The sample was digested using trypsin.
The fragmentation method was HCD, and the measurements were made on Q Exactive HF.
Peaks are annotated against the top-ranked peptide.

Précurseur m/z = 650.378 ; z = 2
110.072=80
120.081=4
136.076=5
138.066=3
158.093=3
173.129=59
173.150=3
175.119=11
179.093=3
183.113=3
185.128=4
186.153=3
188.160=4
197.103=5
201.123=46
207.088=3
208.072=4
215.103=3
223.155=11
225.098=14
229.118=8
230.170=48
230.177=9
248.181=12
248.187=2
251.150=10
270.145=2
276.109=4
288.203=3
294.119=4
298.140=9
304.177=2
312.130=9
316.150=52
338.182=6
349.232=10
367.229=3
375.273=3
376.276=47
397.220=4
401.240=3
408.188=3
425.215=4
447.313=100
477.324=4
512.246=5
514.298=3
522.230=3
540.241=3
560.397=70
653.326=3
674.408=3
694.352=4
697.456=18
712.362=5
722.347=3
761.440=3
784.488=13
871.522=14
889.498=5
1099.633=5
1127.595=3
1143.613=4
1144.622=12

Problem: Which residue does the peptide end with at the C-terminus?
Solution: That is lysine (K).

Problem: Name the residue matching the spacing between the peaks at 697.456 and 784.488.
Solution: The match is serine (S): gap 87.032, residue mass 87.032.

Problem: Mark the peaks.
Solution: 376.28 y1 +K[+229.1629] | 447.31 y2 +A | 560.40 y3 +L | 697.46 y4 +H | 784.49 y5 +S | 871.52 y6 +S | 1099.63 y8 +DL | 201.12 b2 +TV | 316.15 b3 +D | 183.11 b2-H2O | 298.14 b3-H2O | 722.35 b7-H2O | 173.13 a2 | 185.13 LA internal | 197.10 SH-CO internal | 207.09 SH-H2O internal | 215.10 VD internal | 223.16 HL-CO internal | 225.10 SH internal | 229.12 DL internal | 251.15 HL internal | 294.12 SSH-H2O internal | 312.13 SSH internal | 338.18 SHL internal | 425.22 LSSH internal | 110.07 imm H | 230.17 tag ion

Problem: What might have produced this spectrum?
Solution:
* TVDLSSHLAK[+229.1629]	99%

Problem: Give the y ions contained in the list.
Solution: y1, y2, y3, y4, y5, y6 and y8.

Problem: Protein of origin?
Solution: Dolichyl-diphosphooligosaccharide--protein glycosyltransferase subunit 1 (RPN1, P04843), residues 39 to 48.

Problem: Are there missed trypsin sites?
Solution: No missed cleavages.